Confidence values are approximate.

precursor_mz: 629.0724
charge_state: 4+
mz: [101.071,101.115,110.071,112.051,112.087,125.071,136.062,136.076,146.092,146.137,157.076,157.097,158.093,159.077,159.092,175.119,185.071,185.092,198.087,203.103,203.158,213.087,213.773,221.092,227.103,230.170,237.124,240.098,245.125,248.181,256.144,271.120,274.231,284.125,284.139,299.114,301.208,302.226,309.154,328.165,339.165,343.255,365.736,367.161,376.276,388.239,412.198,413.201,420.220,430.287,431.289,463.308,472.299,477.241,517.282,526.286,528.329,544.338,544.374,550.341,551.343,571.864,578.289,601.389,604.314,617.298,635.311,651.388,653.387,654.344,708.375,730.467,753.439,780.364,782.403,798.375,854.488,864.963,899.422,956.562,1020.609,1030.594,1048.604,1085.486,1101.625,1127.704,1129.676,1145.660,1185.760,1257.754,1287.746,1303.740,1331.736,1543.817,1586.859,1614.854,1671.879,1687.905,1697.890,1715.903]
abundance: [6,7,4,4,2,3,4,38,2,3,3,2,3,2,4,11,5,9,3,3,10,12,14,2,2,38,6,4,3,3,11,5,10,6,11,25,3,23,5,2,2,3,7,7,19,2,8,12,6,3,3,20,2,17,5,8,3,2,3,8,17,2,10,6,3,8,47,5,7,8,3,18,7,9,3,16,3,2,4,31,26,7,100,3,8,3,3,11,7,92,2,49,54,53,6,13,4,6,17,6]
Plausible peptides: {"[TMT6plex]-ASESSK[TMT6plex]PWPDATYGTGSASR": 0.99}
Modified residues: a TMT 6/10/11-plex tag on the N-terminus and a TMT 6/10/11-plex tag on K6
Error: +0.2 ppm
Intensity explained: 56%
Cleavages seen: 16 of 19
Source protein: Thyroid hormone receptor-associated protein 3 (THRAP3, Q9Y2W1)
Location: 216-235
Taxon: Homo sapiens
Peak annotations: 112.087: R-NH3 immonium; 136.076: Y immonium; 158.093: y1-NH3; 159.077: internal-GT; 159.092: W immonium; 175.119: y1; 185.092: internal-PD-CO; 213.087: internal-PD; 221.092: internal-YG; 230.170: cleaved tag; 245.125: y2-NH3; 256.144: internal-PW-CO; 284.125: internal-PDA; 284.139: internal-PW; 301.208: b1; 309.154: y7-H2O++; 388.239: b2; 420.220: y4; 477.241: y5; 517.282: b3; 578.289: y6; 604.314: b4; 617.298: y7-H2O; 635.311: y7; 780.364: y8-H2O; 798.375: y8; 899.422: y9; 1020.609: a6; 1030.594: b6-H2O; 1048.604: b6; 1085.486: y11; 1145.660: b7; 1303.740: a8; 1331.736: b8; 1543.817: b10; 1586.859: a11; 1614.854: b11; 1687.905: a12; 1697.890: b12-H2O; 1715.903: b12

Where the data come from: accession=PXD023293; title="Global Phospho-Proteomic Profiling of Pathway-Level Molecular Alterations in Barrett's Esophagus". Sample organism: Homo sapiens. Protein digestion was performed with trypsin. The data come from Q Exactive HF-X. Fragment m/z values are singly charged equivalents where a charge could be assigned, and as recorded otherwise.